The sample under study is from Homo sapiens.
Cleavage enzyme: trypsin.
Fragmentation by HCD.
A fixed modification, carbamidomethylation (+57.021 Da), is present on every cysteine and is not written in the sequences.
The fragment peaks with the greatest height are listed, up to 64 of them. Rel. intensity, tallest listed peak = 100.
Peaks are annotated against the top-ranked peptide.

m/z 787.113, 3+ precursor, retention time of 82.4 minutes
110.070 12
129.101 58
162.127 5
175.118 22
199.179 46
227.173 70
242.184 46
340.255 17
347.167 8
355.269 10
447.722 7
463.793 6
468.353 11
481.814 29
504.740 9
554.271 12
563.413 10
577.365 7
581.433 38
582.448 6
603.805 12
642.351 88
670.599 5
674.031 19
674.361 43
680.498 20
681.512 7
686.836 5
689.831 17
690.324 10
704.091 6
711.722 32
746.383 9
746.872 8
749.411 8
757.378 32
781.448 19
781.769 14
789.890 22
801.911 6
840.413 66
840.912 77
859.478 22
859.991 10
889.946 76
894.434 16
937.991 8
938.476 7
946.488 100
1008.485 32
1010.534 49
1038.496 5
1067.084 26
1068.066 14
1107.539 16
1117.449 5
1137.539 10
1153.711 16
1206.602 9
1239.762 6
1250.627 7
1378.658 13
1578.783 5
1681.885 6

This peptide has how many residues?
Residues: 22.

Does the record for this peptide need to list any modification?
No modifications to list.

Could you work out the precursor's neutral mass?
2358.317 Da, i.e. (m/z − 1.00728) × 3.

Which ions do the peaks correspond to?
immonium H = 110.070, y1 = 175.118, a2 = 199.179, b2 = 227.173, internal IK = 242.184, b3 = 340.255, y3 = 347.167, internal IIK = 355.269, y8^2 = 447.722, b4 = 468.353, y9^2 = 504.740, y10^2 = 554.271, b5-H2O = 563.413, b11^2 = 577.365, b5 = 581.433, y11^2 = 603.805, y6 = 642.351, b6 = 680.498, y13^2 = 689.831, y20^3 = 711.722, y14^2 = 746.383, y21^3 = 749.411, y7 = 757.378, p-NH3^3 = 781.448, y15^2 = 789.890, y16^2 = 840.413, y16^2 13C = 840.912, b16^2 = 859.478, y17^2 = 889.946, y8 = 894.434, y18-NH3^2 = 937.991, y18^2 = 946.488, y9 = 1008.485, y19^2 = 1010.534, y20^2 = 1067.084, y10 = 1107.539, b11 = 1153.711, y11 = 1206.602, y13 = 1378.658, y15 = 1578.783

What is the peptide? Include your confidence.
LIIKLVTSIGDVVNHDPVVGDR
Reliability: confident